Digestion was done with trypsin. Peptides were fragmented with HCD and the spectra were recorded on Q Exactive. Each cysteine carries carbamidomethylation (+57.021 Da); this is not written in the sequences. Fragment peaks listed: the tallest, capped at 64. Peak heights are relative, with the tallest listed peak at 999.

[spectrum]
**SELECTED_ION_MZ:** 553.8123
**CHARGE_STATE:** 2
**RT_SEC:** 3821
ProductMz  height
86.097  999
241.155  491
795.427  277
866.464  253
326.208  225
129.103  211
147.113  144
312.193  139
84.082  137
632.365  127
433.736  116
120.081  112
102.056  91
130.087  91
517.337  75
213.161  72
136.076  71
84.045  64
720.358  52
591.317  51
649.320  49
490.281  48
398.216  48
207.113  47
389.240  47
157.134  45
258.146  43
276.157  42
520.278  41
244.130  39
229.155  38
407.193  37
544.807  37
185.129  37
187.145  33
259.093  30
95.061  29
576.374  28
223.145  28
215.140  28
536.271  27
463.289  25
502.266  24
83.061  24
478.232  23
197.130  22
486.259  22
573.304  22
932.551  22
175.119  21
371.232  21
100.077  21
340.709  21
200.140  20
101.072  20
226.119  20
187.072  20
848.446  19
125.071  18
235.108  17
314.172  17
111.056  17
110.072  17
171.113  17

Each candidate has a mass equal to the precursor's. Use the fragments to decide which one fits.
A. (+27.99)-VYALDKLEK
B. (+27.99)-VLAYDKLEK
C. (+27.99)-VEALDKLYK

The answer is B. Number of matched b and y ions: 6 for A, 12 for B and 2 for C.

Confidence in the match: strong
Marked peaks: {"84.045": "imm(E-H2O)", "84.082": "imm(K-NH3)", "86.097": "imm(L/I)", "100.077": "a1", "102.056": "imm(E)", "129.103": "y1-H2O", "130.087": "y1-NH3", "136.076": "imm(Y)", "147.113": "y1", "157.134": "LA-CO internal", "185.129": "LA internal", "207.113": "AY-CO internal", "213.161": "a2", "223.145": "b2-H2O", "235.108": "AY internal", "241.155": "b2", "244.130": "DK internal", "258.146": "y2-H2O", "276.157": "y2", "312.193": "b3", "371.232": "y3-H2O", "389.240": "y3", "398.216": "y6++", "407.193": "YDK internal", "433.736": "y7++", "478.232": "AYDK internal", "486.259": "DKLE internal", "490.281": "y8++", "517.337": "y4", "520.278": "YDKL internal", "544.807": "precursor-H2O++", "632.365": "y5", "795.427": "y6", "848.446": "y7-H2O", "866.464": "y7"}